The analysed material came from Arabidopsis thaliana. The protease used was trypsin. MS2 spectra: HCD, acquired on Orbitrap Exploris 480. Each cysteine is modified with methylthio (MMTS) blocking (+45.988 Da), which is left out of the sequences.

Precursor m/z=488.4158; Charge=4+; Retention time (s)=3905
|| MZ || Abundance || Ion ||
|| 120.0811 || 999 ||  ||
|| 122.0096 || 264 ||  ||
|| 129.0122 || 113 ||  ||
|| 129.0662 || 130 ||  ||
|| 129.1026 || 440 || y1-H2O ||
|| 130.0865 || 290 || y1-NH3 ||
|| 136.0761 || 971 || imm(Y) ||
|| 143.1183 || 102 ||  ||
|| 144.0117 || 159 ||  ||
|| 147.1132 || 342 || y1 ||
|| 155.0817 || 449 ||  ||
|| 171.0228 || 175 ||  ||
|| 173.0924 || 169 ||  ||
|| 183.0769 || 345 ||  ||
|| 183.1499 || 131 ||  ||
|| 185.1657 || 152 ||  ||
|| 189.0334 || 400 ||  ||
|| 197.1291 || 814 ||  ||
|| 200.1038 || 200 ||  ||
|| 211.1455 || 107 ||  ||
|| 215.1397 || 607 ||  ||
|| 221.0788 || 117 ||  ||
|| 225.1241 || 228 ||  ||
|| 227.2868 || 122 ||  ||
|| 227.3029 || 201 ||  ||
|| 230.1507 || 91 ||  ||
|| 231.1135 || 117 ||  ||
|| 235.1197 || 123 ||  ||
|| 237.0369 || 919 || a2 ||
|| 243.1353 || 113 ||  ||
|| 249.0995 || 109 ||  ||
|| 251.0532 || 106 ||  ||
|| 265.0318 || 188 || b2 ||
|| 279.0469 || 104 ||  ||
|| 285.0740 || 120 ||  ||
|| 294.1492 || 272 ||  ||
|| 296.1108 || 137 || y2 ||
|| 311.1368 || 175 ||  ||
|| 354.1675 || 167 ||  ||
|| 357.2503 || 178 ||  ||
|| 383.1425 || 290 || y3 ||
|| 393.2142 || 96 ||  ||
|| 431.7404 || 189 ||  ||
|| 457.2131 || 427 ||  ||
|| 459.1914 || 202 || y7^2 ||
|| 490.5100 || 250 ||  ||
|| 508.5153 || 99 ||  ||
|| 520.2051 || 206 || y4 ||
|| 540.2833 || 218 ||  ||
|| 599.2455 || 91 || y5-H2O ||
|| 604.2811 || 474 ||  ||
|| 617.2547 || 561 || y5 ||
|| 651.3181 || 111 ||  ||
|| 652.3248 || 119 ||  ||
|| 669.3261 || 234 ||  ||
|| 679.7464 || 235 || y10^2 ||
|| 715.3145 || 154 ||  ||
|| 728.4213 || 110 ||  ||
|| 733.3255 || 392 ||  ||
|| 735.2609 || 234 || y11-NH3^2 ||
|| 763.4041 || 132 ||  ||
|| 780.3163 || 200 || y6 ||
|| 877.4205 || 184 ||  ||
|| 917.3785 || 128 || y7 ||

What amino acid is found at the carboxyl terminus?
K = lysine.

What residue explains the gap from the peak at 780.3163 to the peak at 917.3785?
The distance between the peaks is 137.0622, which fits the residue mass of histidine (H), 137.0589.

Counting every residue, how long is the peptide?
It contains 15 residues.

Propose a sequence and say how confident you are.
DCEAQCYEHYPHSCK
Estimated probability: 99%

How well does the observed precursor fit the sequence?
The theoretical m/z is 488.4156, which gives an error of +0.4 ppm.